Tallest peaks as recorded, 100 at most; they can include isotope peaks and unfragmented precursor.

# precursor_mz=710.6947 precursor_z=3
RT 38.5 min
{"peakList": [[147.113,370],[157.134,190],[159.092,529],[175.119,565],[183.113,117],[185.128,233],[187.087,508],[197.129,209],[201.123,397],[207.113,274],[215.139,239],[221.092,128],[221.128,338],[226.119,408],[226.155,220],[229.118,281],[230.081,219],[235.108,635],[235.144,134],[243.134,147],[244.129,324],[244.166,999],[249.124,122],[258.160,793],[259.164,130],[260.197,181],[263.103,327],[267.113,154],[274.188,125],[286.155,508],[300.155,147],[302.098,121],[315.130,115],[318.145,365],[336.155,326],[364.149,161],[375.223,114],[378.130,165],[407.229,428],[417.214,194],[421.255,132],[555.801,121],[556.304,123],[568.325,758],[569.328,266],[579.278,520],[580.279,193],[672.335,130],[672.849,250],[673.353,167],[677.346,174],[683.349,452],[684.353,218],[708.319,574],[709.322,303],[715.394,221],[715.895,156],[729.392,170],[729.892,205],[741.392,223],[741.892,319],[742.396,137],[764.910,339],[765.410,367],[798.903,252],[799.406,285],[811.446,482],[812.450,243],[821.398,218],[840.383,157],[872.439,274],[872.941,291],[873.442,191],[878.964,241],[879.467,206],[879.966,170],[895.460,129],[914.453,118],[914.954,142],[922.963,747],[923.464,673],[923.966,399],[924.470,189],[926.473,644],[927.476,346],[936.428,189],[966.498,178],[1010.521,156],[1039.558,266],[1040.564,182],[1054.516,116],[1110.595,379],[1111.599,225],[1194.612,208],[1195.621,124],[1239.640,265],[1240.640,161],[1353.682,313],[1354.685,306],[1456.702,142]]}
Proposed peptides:
- VWTFDKNEAIDKDFFVR, probability 99%
Chemical formula: C100H144N24O28
Mass error: +1.9 ppm
Matched intensity: 48%
Backbone bonds with an ion: 15 of 16
Source protein: Ribosomal RNA large subunit methyltransferase I (rlmI, B6EMK8)
Location: 65-81
Neutral mass: 2129.062 Da
Stretches of unproven order: V1-W2
Fragment assignments:
ion	m/z
imm W	159.092
y1	175.119
a2	258.160
a2 M+1	259.164
y2	274.188
b2	286.155
internal-AID	300.155
internal-NEA	315.130
internal-TFD	364.149
y3	421.255
y9++	555.801
y9++ M+1	556.304
y4	568.325
y4 M+1	569.328
y11++	677.346
y5	683.349
y5 M+1	684.353
y12++	741.392
y12++ M+1	741.892
y12++ M+2	742.396
y13++	798.903
y13++ M+1	799.406
y6	811.446
y6 M+1	812.450
y14++	872.439
y14++ M+1	872.941
y14++ M+2	873.442
y15-NH3++	914.453
y15-NH3++ M+1	914.954
y15++	922.963
y15++ M+1	923.464
y15++ M+2	923.966
y15++ M+3	924.470
y7	926.473
y7 M+1	927.476
y8	1039.558
y8 M+1	1040.564
y9	1110.595
y9 M+1	1111.599
y10	1239.640
y10 M+1	1240.640
y11	1353.682
y11 M+1	1354.685

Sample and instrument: The sample was prepared from Aliivibrio salmonicida LFI1238. The study tests whether the fish pathogen Aliivibrio salmonicida LFI1238 can degrade and use chitin despite gene decay in its chitinolytic pathway. Proteomics was done on cultures grown on beta-chitin as the sole carbon source, split into supernatant, cell pellet and substrate-bound fractions, to detect the chitinase and lytic polysaccharide monooxygenases. Digest: trypsin. Setup: Q Exactive, HCD.